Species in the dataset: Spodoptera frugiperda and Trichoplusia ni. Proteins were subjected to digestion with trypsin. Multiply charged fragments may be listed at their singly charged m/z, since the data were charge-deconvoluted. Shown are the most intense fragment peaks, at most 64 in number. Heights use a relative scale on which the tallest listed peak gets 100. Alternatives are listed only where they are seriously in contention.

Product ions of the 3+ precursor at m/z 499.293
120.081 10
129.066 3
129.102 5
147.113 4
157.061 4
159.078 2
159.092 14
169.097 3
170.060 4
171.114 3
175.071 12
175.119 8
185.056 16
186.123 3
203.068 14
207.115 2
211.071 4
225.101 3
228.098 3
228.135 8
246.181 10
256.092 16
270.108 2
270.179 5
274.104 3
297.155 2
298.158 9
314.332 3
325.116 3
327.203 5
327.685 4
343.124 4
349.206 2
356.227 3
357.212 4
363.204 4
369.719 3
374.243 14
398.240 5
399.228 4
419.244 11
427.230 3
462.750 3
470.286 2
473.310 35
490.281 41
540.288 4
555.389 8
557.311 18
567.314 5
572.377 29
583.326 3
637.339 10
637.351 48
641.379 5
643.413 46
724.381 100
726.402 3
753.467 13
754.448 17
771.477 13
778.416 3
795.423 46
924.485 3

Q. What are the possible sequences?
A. WKLEPAQAVVQVK
Estimated probability: 0.99

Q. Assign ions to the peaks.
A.
ion	m/z
y_1-H2O	129.102
y_1	147.113
imm. W	159.092
y_2	246.181
internal PAQ	297.155
b_2-NH3	298.158
internal VVQ	327.203
b_5(2+)	327.685
y_3-H2O	356.227
y_3-NH3	357.212
b_6(2+)	363.204
y_3	374.243
internal QAVV	398.240
b_7(2+)	427.230
b_8(2+)	462.750
y_9(2+)	470.286
y_4	473.310
b_4-NH3	540.288
b_4	557.311
y_5	572.377
b_5-NH3	637.339
y_6	643.413
y_7-NH3	754.448
y_7	771.477
b_8	924.485